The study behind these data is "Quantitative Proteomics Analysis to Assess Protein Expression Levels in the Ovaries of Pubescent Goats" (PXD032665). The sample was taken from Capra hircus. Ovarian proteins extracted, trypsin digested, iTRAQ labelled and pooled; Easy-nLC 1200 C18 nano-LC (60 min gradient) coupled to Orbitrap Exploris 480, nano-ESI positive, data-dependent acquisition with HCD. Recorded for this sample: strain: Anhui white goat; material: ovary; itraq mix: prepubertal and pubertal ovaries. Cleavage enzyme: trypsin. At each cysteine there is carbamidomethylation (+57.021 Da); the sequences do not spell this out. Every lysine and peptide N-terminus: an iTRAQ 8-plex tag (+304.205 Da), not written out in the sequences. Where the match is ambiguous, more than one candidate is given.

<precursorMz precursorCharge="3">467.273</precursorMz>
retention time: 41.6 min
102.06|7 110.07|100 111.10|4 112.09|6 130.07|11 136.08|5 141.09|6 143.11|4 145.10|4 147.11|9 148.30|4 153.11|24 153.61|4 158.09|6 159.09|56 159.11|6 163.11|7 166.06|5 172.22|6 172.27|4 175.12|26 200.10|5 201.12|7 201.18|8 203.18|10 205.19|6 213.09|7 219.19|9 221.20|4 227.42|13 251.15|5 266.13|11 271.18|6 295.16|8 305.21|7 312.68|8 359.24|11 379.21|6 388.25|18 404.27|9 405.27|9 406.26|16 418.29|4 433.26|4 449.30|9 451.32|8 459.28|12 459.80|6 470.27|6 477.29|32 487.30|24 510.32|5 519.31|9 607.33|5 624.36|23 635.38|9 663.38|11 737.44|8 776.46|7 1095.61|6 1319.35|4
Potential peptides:
- TAWLHQALR - 0.99
Mods: only the fixed ones
Elemental formula: C57[13C]7H102N19[15N]O15
Monoisotopic mass: 1398.8039 Da
Matched intensity: 59%
Protein: C-terminal-binding protein 1 (CTBP1, A0A452G268)
Position in protein: 147-155
Protein's organism: Capra hircus
Precursor neutral mass: 1398.797 Da
Matched peaks: {"175.12": "y(1)+", "359.24": "y(3)+", "487.30": "y(4)+", "624.36": "y(5)+", "312.68": "y(5)++", "737.44": "y(6)+", "406.26": "b(1)+", "477.29": "b(2)+", "663.38": "b(3)+", "776.46": "b(4)+", "158.09": "y(1)-NH3+", "271.18": "y(2)-NH3+", "470.27": "y(4)-NH3+", "607.33": "y(5)-NH3+", "459.28": "b(2)-H2O+", "449.30": "a(2)+", "635.38": "a(3)+", "200.10": "QA internal", "251.15": "LH internal", "266.13": "HQ internal", "110.07": "immonium H", "112.09": "immonium R-NH3", "159.09": "immonium W"}